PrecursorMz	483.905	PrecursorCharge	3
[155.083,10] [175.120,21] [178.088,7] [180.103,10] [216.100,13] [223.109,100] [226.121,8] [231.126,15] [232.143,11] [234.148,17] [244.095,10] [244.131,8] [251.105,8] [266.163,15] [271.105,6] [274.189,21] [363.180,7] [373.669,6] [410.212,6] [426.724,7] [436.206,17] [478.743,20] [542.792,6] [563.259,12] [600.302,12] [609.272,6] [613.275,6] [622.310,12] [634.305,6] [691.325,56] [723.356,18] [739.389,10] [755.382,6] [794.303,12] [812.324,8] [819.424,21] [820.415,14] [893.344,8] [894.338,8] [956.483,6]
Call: SYDKHKGAC[+57.0215]EVR
Reliability: 99%
Chemical formula: C60H96N20O20S; Monoisotopic mass: 1448.6830 Da; Observed mass: 1448.693 Da
Marked peaks: y1 = 175.12; a2 = 223.11; int. DK = 244.13; b2 = 251.11; int. KH = 266.16; y2 = 274.19; y7²⁺ = 410.21; y8²⁺ = 478.74; y9²⁺ = 542.79; y4 = 563.26; y10²⁺ = 600.30; b5-H2O = 613.28; y5 = 634.31; y6 = 691.33; y7 = 819.42; y8 = 956.48

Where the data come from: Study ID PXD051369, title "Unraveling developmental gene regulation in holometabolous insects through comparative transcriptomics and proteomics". The sample was obtained from Bombyx mori. Sample details: material: whole animal; time: egg, freshly laid (white); stage: egg. Digestion: trypsin. For these measurements the instrument was Orbitrap Exploris 480 and fragmentation was done by HCD.